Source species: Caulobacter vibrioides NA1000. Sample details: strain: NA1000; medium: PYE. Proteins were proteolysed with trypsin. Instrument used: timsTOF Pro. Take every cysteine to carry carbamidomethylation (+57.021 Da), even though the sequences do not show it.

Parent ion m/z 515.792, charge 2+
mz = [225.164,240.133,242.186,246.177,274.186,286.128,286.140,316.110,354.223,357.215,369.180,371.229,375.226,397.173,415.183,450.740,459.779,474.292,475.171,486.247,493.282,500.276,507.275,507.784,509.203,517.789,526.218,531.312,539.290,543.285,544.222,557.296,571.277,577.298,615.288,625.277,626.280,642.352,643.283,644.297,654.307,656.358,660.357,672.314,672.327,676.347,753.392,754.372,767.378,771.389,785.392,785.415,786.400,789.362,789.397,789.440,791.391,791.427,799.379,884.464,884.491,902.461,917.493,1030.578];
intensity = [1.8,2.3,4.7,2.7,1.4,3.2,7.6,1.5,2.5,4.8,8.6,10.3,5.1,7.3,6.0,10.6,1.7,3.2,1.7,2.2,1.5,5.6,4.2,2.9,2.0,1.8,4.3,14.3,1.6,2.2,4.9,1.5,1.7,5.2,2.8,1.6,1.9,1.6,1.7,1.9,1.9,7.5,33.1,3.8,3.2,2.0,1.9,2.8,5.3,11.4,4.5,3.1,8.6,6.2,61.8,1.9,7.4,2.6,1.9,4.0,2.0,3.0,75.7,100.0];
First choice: LKEEGVEVK (99%)
Modifications: none; Chemical formula: C45H79N11O16; Theoretical neutral mass: 1029.5706 Da; Backbone bonds with an ion: 8 of 8; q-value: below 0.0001; Protein: NAD(P) transhydrogenase subunit beta (CCNA_03412, A0A0H3CEU9); Residues: 343-351; Organism: Caulobacter vibrioides; Neutral mass: 1029.569 Da
Identified fragments:
225.164 → b2-NH3
242.186 → b2
246.177 → y2
286.140 → internal EGV
357.215 → y3-H2O
371.229 → b3
375.226 → y3
415.183 → internal EEGV
450.740 → y8-NH3^2
474.292 → y4
500.276 → b4
507.275 → p-NH3^2
531.312 → y5
539.290 → b5-H2O
557.296 → b5
642.352 → y6-H2O
656.358 → b6
660.357 → y6
771.389 → y7-H2O
785.415 → b7
789.397 → y7
884.464 → b8
917.493 → y8
1030.578 → p